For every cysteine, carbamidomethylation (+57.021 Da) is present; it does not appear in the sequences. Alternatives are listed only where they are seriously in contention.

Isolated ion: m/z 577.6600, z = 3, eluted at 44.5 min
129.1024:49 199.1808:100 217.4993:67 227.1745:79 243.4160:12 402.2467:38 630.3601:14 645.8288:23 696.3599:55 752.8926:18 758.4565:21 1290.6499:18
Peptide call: ILITSGGTTEKIDQVR - probable, 90%
Formula: C74H131N21O26 | Calculated mass: 1729.9574 Da | Precursor error: +0.4 ppm | Bonds covered: 6 of 15 | Protein's organism: Streptococcus mutans | Order not shown by the fragments: S5-E10, I12-D13, Q14-R16
Fragment matches: y(3) (402.2467), y(5) (630.3601), y(6) (758.4565), y(12) (1290.6499), y(12)(2+) (645.8288), y(13)(2+) (696.3599), y(14)(2+) (752.8926), b(2) (227.1745), a(2) (199.1808)

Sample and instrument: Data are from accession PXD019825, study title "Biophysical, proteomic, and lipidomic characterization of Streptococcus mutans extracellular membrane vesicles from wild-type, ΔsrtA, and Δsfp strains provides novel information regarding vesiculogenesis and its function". The sample was obtained from Streptococcus mutans serotype C. Streptococcus mutans wild type and deletion mutants of sortase A and the 4'-phosphopantetheinyl transferase Sfp were compared. These runs are the proteomes of cytoplasmic membrane preparations from each strain. The design tests how the gene deletions change the membrane proteome. Recorded for this sample: material: cytoplasmic membrane; medium: Terleckyj defined medium; genotype: sfp deletion. Proteins were proteolysed with trypsin. The instrument in this experiment was Q Exactive HF.